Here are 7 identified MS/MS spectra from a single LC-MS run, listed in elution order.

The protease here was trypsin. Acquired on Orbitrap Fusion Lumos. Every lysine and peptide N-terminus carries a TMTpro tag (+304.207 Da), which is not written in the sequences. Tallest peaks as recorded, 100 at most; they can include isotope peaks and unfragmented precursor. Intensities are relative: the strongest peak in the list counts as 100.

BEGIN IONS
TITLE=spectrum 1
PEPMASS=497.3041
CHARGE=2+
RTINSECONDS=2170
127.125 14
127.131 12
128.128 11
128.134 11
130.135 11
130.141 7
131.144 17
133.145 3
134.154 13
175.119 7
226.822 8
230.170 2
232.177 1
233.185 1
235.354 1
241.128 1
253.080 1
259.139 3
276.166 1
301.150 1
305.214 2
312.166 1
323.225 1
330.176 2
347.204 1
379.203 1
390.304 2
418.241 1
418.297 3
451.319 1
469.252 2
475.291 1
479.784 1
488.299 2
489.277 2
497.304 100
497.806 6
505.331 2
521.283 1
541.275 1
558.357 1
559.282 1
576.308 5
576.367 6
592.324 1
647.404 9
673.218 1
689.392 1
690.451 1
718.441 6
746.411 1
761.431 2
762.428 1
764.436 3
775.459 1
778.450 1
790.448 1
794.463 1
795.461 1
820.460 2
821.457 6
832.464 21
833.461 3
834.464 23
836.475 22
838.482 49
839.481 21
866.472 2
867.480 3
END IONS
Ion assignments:
| m/z | ion |
|---|---|
| 127.125 | reporter ion |
| 127.131 | reporter ion |
| 128.128 | reporter ion |
| 128.134 | reporter ion |
| 130.135 | reporter ion |
| 130.141 | reporter ion |
| 131.144 | reporter ion |
| 133.145 | reporter ion |
| 134.154 | reporter ion |
| 175.119 | y1 |
| 259.139 | y2-NH3 |
| 276.166 | y2 |
| 301.150 | internal-SAAA |
| 305.214 | intact tag |
| 330.176 | y3-NH3 |
| 347.204 | y3 |
| 390.304 | a1 |
| 418.241 | y4 |
| 418.297 | b1 |
| 488.299 | prec-H2O^2 |
| 489.277 | y5 |
| 497.304 | prec^2 |
| 497.806 | prec^2 M+1 |
| 505.331 | b2 |
| 558.357 | b3-H2O |
| 559.282 | y6-NH3 |
| 576.308 | y6 |
| 576.367 | b3 |
| 647.404 | b4 |
| 718.441 | b5 |
Candidate sequences:
#1 ISAAATR [fairly high, 95%]

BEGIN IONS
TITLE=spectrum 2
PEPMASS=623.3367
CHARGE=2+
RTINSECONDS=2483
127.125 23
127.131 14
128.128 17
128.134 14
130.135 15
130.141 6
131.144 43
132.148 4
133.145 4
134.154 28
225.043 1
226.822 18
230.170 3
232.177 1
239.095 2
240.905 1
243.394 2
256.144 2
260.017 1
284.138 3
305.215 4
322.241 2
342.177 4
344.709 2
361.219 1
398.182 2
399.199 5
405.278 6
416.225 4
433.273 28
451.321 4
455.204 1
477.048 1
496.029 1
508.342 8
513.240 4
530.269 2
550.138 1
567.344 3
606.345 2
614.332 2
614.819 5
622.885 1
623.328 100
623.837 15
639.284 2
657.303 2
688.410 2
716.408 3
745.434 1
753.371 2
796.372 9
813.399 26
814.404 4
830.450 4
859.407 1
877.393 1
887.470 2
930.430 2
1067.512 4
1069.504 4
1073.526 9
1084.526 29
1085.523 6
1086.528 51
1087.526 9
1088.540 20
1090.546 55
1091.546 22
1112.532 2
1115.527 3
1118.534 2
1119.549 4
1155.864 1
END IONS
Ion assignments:
| m/z | ion |
|---|---|
| 127.125 | reporter ion |
| 127.131 | reporter ion |
| 128.128 | reporter ion |
| 128.134 | reporter ion |
| 130.135 | reporter ion |
| 130.141 | reporter ion |
| 131.144 | reporter ion |
| 132.148 | reporter ion |
| 133.145 | reporter ion |
| 134.154 | reporter ion |
| 305.215 | intact tag |
| 342.177 | y3-NH3 |
| 398.182 | internal-PWN |
| 399.199 | y4-NH3 |
| 405.278 | a1 |
| 416.225 | y4 |
| 433.273 | b1 |
| 455.204 | internal-PWNG |
| 513.240 | y5-NH3 |
| 530.269 | y5 |
| 614.332 | prec-H2O^2 |
| 614.819 | prec-NH3^2 |
| 639.284 | internal-PWNGPS |
| 688.410 | a3 |
| 716.408 | b3 |
| 796.372 | y7-NH3 |
| 813.399 | y7 |
| 814.404 | y7 M+1 |
| 830.450 | b4 |
| 887.470 | b5 |
Candidate sequences:
#1 QPWNGPSR [fairly high, 95%]

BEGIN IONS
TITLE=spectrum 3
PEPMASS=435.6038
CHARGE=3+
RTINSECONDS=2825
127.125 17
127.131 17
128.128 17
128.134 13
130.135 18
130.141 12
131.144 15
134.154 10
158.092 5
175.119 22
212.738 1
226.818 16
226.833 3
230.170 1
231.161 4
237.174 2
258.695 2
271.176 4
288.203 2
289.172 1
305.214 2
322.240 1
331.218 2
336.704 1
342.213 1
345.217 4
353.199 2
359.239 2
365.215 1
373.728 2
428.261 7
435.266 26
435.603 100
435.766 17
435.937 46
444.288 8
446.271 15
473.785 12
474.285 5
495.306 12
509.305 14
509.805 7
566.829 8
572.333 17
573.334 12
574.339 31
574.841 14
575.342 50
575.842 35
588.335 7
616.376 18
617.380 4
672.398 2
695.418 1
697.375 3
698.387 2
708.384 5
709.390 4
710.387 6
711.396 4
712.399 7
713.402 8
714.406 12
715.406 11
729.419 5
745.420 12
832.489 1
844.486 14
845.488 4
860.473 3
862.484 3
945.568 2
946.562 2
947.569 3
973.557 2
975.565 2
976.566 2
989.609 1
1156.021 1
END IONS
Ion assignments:
| m/z | ion |
|---|---|
| 127.125 | reporter ion |
| 127.131 | reporter ion |
| 128.128 | reporter ion |
| 128.134 | reporter ion |
| 130.135 | reporter ion |
| 130.141 | reporter ion |
| 131.144 | reporter ion |
| 134.154 | reporter ion |
| 158.092 | y1-NH3 |
| 175.119 | y1 |
| 231.161 | b1^2 |
| 271.176 | y2-NH3 |
| 288.203 | y2 |
| 305.214 | intact tag |
| 336.704 | b3-NH3^2 |
| 342.213 | y3-NH3 |
| 345.217 | b3^2 |
| 359.239 | y3 |
| 365.215 | b4-NH3^2 |
| 373.728 | b4^2 |
| 428.261 | y4-H2O |
| 435.603 | prec^3 |
| 435.937 | prec^3 M+1 |
| 446.271 | y4 |
| 473.785 | b6^2 |
| 474.285 | b6^2 M+1 |
| 509.305 | b7^2 |
| 509.805 | b7^2 M+1 |
| 616.376 | y6 |
| 617.380 | y6 M+1 |
| 672.398 | b3-NH3 |
| 729.419 | b4-NH3 |
| 745.420 | y7 |
| 844.486 | y8 |
| 845.488 | y8 M+1 |
| 946.562 | b6 |
| 947.569 | b6 M+1 |
Candidate sequences:
#1 RVEGISALR [high, 99%]

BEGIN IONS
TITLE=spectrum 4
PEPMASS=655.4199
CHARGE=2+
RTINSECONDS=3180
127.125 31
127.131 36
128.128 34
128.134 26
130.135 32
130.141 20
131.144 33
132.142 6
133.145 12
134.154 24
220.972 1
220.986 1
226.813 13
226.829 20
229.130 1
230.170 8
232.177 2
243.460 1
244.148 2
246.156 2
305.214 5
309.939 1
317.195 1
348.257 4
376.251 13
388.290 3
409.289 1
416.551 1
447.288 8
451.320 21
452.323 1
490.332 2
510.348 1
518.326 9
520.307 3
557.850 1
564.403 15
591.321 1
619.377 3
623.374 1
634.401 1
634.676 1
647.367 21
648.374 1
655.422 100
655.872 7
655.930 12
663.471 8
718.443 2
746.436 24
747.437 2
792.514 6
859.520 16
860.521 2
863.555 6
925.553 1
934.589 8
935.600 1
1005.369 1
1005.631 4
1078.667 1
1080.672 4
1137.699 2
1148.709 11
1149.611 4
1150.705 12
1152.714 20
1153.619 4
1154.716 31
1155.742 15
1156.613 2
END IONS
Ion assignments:
| m/z | ion |
|---|---|
| 127.125 | reporter ion |
| 127.131 | reporter ion |
| 128.128 | reporter ion |
| 128.134 | reporter ion |
| 130.135 | reporter ion |
| 130.141 | reporter ion |
| 131.144 | reporter ion |
| 132.142 | reporter ion |
| 133.145 | reporter ion |
| 134.154 | reporter ion |
| 305.214 | intact tag |
| 348.257 | a1 |
| 376.251 | b1 |
| 447.288 | b2 |
| 451.320 | y1 |
| 452.323 | y1 M+1 |
| 490.332 | a3 |
| 518.326 | b3 |
| 564.403 | y2 |
| 619.377 | a4 |
| 647.367 | b4 |
| 648.374 | b4 M+1 |
| 655.422 | prec^2 |
| 663.471 | y3 |
| 718.443 | a5 |
| 746.436 | b5 |
| 747.437 | b5 M+1 |
| 792.514 | y4 |
| 859.520 | b6 |
| 860.521 | b6 M+1 |
| 863.555 | y5 |
| 934.589 | y6 |
| 935.600 | y6 M+1 |
Candidate sequences:
#1 AAAEVIK [fairly high, 95%]

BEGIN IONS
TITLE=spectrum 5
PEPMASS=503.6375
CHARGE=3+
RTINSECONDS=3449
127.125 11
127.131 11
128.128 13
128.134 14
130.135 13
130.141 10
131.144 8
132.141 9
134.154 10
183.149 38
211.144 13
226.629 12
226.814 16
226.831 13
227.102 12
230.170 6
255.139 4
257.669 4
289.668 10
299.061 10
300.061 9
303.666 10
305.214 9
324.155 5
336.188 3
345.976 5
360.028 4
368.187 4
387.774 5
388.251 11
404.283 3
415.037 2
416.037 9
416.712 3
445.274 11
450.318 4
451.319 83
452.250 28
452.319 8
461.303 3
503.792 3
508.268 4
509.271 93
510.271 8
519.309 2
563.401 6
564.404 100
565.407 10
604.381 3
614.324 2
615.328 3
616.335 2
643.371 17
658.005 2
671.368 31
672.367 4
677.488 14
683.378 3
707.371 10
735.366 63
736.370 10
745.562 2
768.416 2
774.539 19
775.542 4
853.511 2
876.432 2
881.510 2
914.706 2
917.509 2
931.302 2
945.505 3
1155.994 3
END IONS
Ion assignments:
| m/z | ion |
|---|---|
| 127.125 | reporter ion |
| 127.131 | reporter ion |
| 128.128 | reporter ion |
| 128.134 | reporter ion |
| 130.135 | reporter ion |
| 130.141 | reporter ion |
| 131.144 | reporter ion |
| 132.141 | reporter ion |
| 134.154 | reporter ion |
| 183.149 | internal-PI-CO |
| 211.144 | internal-PI |
| 227.102 | internal-PE |
| 305.214 | intact tag |
| 324.155 | internal-PEP |
| 387.774 | y4^2 |
| 445.274 | b2-CH4SO |
| 451.319 | y1 |
| 452.250 | b1 |
| 452.319 | y1 M+1 |
| 509.271 | b2 |
| 510.271 | b2 M+1 |
| 564.404 | y2 |
| 565.407 | y2 M+1 |
| 671.368 | b4-CH4SO |
| 672.367 | b4-CH4SO M+1 |
| 677.488 | y3 |
| 707.371 | a4 |
| 735.366 | b4 |
| 736.370 | b4 M+1 |
| 768.416 | b5-CH4SO |
| 774.539 | y4 |
| 775.542 | y4 M+1 |
| 881.510 | b6-CH4SO |
| 917.509 | a6 |
| 945.505 | b6 |
Candidate sequences:
#1 M(+15.99)GPEPIIK [high, 99%]

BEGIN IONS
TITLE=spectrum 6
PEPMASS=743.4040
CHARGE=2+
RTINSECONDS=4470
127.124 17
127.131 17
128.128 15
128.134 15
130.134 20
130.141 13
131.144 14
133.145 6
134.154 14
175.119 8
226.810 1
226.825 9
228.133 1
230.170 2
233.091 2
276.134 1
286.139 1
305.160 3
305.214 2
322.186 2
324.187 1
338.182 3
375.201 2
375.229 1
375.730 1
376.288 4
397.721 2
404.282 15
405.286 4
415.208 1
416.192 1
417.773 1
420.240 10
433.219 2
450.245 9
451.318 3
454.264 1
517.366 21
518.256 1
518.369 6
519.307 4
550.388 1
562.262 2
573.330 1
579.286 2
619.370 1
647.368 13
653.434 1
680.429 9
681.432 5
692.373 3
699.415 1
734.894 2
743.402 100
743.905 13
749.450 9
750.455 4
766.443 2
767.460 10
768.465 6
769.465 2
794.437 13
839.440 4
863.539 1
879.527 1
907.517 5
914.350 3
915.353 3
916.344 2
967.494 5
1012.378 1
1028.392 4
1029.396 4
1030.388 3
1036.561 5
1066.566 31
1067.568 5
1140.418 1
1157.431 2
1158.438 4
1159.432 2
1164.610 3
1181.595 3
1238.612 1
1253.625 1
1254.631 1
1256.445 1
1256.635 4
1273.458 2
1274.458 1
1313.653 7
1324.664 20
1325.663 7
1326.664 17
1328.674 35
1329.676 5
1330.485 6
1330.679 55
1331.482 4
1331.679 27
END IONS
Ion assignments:
| m/z | ion |
|---|---|
| 127.124 | reporter ion |
| 127.131 | reporter ion |
| 128.128 | reporter ion |
| 128.134 | reporter ion |
| 130.134 | reporter ion |
| 130.141 | reporter ion |
| 131.144 | reporter ion |
| 133.145 | reporter ion |
| 134.154 | reporter ion |
| 175.119 | y1 |
| 305.160 | y2-NH3 |
| 305.214 | intact tag |
| 322.186 | y2 |
| 375.201 | internal-VQF |
| 420.240 | b1 |
| 433.219 | y3-NH3 |
| 450.245 | y3 |
| 518.256 | internal-QFIE |
| 519.307 | b2 |
| 562.262 | y4-NH3 |
| 579.286 | y4 |
| 619.370 | a3 |
| 647.368 | b3 |
| 692.373 | y5 |
| 734.894 | prec-NH3^2 |
| 743.402 | prec^2 |
| 743.905 | prec^2 M+1 |
| 766.443 | a4 |
| 794.437 | b4 |
| 839.440 | y6 |
| 879.527 | a5 |
| 907.517 | b5 |
| 967.494 | y7 |
| 1036.561 | b6 |
| 1066.566 | y8 |
| 1067.568 | y8 M+1 |
| 1164.610 | b7 |
Candidate sequences:
#1 DVQFIEQFR [high, 99%]

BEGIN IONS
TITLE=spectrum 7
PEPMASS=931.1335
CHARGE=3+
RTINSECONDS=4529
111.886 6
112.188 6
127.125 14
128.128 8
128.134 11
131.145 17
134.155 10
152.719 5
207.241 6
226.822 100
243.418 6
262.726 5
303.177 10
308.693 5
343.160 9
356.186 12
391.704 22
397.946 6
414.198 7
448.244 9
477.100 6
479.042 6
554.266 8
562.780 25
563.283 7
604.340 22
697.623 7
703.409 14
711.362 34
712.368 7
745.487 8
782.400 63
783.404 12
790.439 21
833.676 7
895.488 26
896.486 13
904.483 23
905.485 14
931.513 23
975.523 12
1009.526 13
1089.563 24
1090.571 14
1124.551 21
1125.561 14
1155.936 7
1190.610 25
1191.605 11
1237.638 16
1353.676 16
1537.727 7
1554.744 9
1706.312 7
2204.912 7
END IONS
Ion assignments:
| m/z | ion |
|---|---|
| 127.125 | reporter ion |
| 128.128 | reporter ion |
| 128.134 | reporter ion |
| 131.145 | reporter ion |
| 134.155 | reporter ion |
| 303.177 | y3 |
| 343.160 | internal-LND |
| 414.198 | internal-ALND |
| 604.340 | y6 |
| 703.409 | y7 |
| 711.362 | b3 |
| 712.368 | b3 M+1 |
| 782.400 | b4 |
| 783.404 | b4 M+1 |
| 790.439 | y8 |
| 895.488 | b5 |
| 896.486 | b5 M+1 |
| 904.483 | y9 |
| 905.485 | y9 M+1 |
| 975.523 | y10 |
| 1009.526 | b6 |
| 1089.563 | y11 |
| 1090.571 | y11 M+1 |
| 1124.551 | b7 |
| 1125.561 | b7 M+1 |
| 1190.610 | y12 |
| 1191.605 | y12 M+1 |
| 1237.638 | b8 |
| 1353.676 | y13 |
| 1537.727 | y15-NH3 |
| 1554.744 | y15 |
Candidate sequences:
#1 YNEALNDLNSYTNANSVTSLGAR [high, 99%]